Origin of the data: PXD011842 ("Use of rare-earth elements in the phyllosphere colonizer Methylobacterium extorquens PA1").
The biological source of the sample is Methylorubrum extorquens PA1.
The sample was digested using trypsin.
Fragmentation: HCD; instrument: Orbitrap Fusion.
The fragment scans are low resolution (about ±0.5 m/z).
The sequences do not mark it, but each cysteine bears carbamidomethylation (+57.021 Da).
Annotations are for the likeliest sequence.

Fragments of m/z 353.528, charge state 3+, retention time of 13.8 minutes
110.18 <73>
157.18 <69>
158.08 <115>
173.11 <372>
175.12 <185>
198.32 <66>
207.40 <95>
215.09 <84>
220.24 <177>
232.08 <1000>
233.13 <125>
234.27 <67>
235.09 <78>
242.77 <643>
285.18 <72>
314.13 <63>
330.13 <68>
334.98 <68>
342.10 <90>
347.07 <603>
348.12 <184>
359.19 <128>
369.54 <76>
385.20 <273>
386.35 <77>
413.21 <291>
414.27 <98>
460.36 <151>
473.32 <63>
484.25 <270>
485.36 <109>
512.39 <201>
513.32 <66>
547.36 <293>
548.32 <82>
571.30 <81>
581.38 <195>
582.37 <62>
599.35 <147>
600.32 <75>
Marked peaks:
ion	m/z
y1-H2O	157.18
y1-NH3	158.08
y1	175.12
b5(2+)	207.40
y2-NH3	215.09
y2	232.08
b3	285.18
b4	342.10
y3	347.07
y7(2+)	359.19
b5	413.21
y4	460.36
b6	512.39
b6 13C	513.32
y5	547.36
y5 13C	548.32
b7	599.35
b7 13C	600.32
Proposed peptide: AGRGAVSLDGR 99%
PTMs: none
Chemical formula: C42H75N17O15
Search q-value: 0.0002
Protein match: CoA ester lyase (mclA, P71503)
Taxon: Methylorubrum extorquens
Neutral mass: 1057.562 Da
Order taken from the database: A1-R3